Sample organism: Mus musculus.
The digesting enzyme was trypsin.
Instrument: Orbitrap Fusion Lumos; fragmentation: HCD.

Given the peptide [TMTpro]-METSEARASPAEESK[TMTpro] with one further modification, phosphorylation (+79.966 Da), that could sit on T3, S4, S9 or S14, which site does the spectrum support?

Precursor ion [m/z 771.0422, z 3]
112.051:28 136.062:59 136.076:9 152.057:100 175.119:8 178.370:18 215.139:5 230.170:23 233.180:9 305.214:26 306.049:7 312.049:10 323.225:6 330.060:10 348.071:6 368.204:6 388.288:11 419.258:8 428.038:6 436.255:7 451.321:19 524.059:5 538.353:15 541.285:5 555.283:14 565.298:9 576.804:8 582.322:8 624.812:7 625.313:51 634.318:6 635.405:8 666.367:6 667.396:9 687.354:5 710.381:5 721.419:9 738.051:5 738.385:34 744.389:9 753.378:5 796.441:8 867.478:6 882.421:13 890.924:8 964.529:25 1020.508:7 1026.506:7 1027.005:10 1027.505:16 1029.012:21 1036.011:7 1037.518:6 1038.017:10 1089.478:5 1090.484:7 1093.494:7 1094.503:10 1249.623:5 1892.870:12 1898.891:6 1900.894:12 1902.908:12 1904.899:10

Localized to S9: [TMTpro]-METSEARAS[Phospho]PAEESK[TMTpro]. Take b7++ at 555.283, b4+ at 753.378 and b5+ at 882.421: this evidence fits S9 and not S4. The ions y2+ at 538.353, y3+ at 667.396 and y6+ at 964.529 fit S9 and not S14. b7++ at 555.283, b4+ at 753.378 and b5+ at 882.421 can be explained by S9 but not by T3.

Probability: 0.99
Identified fragments: tag ion (305.214) | b1+ (436.255) | y1+ (451.321) | y2+ (538.353) | b7++ (555.283) | b2+ (565.298) | b9-H3PO4++ (625.313) | y10-H3PO4++ (666.367) | y3+ (667.396) | precursor-H3PO4+++ (738.385) | b4+ (753.378) | y4+ (796.441) | y5+ (867.478) | b5+ (882.421) | y6+ (964.529) | b9-H3PO4+ (1249.623)